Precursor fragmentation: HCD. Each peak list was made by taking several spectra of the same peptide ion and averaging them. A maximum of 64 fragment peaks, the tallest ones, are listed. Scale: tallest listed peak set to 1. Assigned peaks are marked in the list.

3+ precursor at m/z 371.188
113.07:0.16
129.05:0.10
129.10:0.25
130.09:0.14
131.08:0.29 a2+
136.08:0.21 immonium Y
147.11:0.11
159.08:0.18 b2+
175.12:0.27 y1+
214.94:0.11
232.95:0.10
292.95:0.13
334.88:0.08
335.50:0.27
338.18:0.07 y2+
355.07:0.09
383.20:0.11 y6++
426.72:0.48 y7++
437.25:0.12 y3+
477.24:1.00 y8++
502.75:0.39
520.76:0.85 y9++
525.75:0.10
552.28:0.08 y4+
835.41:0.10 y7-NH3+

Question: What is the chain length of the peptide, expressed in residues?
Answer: 10 amino acid residues.

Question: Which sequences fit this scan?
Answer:
- ASTSGRDVYR [99%]

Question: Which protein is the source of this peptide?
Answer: Endo-type membrane-bound lytic murein transglycosylase A (emtA, P0C960), residues 85 to 94.

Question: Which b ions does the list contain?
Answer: b2.